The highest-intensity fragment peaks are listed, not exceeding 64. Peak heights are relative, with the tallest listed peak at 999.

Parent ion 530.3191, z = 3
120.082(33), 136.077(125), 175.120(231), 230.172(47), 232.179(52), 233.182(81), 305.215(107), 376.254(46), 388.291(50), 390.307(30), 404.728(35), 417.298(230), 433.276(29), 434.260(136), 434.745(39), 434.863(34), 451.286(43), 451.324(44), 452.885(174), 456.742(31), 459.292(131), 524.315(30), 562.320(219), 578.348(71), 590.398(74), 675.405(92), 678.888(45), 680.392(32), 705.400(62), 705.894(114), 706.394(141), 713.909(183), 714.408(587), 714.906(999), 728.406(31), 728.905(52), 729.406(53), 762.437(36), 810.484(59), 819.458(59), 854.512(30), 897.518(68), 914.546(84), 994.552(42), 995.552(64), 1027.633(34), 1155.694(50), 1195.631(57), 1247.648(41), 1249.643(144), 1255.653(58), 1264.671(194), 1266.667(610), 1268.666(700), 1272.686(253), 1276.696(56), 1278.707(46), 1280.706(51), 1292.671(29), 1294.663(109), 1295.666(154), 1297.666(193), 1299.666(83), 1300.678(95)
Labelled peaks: y1 175.12, b2 562.32, b1 434.26, immonium Y 136.08, intact tag 305.22, b3 675.41, y5 914.55, y2-NH3 590.40, y7^2 578.35, y5-NH3 897.52, b5 819.46, y4-NH3 810.48, y7 1155.69, b4 762.44, y6 1027.63, parent-H2O^3 524.32
Match: [TMTpro]-EQLSGYK[TMTpro]R
Confidence in the match: high, 99%
Theoretical neutral mass: 1587.9230 Da
Intensity explained: 19%
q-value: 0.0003
Order taken from the database: Y6-K7

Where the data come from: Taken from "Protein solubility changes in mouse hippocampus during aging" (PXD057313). In terms of species, the sample is from Mus musculus. Hippocampal tissue fractions run on short gels, in-gel trypsin digestion, TMT18-plex labelling, pooled, basic pH RP fractionation, nano C18 90 min gradient LC-MS/MS on Orbitrap Exploris 480, data-dependent HCD. Protein digestion was performed with trypsin. Instrument: Orbitrap Exploris 480 (fragmentation by HCD).